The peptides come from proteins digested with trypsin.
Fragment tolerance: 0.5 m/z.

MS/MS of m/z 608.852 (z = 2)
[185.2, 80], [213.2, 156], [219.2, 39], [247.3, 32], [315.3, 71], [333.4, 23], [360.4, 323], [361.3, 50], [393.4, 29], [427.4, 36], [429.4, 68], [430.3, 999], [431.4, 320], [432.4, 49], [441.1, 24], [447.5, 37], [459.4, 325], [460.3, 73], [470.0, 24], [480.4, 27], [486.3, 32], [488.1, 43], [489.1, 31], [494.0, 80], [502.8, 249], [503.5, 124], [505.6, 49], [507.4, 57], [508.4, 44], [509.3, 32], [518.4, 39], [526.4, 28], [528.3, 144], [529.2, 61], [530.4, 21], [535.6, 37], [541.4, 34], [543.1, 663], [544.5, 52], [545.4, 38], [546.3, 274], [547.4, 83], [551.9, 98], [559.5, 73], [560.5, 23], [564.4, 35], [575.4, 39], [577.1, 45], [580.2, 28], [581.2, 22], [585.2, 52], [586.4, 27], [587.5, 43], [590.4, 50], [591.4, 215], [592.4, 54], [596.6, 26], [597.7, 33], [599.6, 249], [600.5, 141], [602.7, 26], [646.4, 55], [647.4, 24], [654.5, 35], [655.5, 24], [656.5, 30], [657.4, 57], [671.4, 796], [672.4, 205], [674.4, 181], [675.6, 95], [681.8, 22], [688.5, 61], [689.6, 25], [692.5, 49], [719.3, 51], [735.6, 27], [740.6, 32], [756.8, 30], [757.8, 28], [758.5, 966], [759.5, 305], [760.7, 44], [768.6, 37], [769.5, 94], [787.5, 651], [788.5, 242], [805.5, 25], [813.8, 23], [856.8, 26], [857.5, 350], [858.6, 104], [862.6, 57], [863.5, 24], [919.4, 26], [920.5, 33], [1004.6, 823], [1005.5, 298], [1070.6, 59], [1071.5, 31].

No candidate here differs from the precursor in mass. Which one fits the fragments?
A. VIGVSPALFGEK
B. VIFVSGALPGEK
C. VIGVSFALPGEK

B; VIFVSGALPGEK.

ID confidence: high, 99%
Peak labels: 430.3 (y4), 758.5 (y8), 1004.6 (y10), 671.4 (y7), 787.5 (b8), 857.5 (y9), 459.4 (b4), 360.4 (b3), 431.4 (y4 isotope), 759.5 (y8 isotope), 1005.5 (y10 isotope), 546.3 (b5), 502.8 (y10++), 788.5 (b8 isotope), 672.4 (y7 isotope), 674.4 (b7), 213.2 (b2), 528.3 (b5-H2O), 858.6 (y9 isotope), 675.6 (b7 isotope), 769.5 (b8-H2O), 547.4 (b5 isotope), 185.2 (a2), 460.3 (b4 isotope), 529.2 (b5-H2O isotope), 1070.6 (b11), 361.3 (b3 isotope), 518.4 (a5), 1071.5 (b11 isotope), 656.5 (b7-H2O), 333.4 (y3)